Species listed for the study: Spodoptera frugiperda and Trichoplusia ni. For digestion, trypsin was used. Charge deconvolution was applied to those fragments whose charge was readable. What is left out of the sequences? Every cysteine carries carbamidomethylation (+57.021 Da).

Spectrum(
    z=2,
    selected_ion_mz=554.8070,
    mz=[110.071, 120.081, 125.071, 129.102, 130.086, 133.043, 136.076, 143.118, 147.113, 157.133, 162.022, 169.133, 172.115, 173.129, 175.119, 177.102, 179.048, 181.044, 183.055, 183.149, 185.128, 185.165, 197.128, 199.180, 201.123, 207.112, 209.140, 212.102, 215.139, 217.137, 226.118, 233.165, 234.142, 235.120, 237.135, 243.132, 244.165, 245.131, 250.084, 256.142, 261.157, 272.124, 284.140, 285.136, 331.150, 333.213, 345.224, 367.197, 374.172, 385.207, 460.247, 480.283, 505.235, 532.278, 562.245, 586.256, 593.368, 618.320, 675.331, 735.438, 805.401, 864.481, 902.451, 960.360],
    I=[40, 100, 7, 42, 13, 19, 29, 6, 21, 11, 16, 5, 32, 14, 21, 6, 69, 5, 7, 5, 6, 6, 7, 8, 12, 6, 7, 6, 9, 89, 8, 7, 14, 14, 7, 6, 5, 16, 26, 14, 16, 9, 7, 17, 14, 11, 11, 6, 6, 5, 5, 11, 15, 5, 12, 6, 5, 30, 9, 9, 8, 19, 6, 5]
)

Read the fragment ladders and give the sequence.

The 2+ precursor at m/z 554.8070 corresponds to a neutral mass of 1107.599 Da.

y ladder from the C-terminus, baseline water + proton = 19.018:
y1 147.113: +128.095 = K
y2 234.142: +87.029 = S
y3 333.213: +99.071 = V
y4 480.283: +147.070 = F
y5 593.368: +113.085 = L/I
y7 735.438: +142.070 = possibly A + A
y8 864.481: +129.043 = E
End of the y ladder to MH+: 244.13 = possibly F + P, or L/I + M

b ions: N-terminus first, starting mass one proton (1.007):
b2 245.131: +244.124 = possibly F + P, or L/I + M
b3 374.172: +129.041 = E

Reading, N- to C-terminus: <gap 244.124>E<gap 142.070>LFVSK (unresolved stretches are given as masses). L = Leu or Ile.

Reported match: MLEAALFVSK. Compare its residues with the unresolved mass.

- ML: calculated 244.125, observed 244.124
- AA: calculated 142.074, observed 142.070
Its calculated mass is 1107.600 Da, and the precursor gives 1107.599.

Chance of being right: 0.99
Marked peaks: {"imm F": 120.081, "y1-H2O": 129.102, "y1-NH3": 130.086, "y1": 147.113, "a2": 217.137, "y2": 234.142, "b2": 245.131, "internal EAA": 272.124, "y3": 333.213, "b3": 374.172, "internal LEAA": 385.207, "y4": 480.283, "y5": 593.368, "y7": 735.438, "y8": 864.481}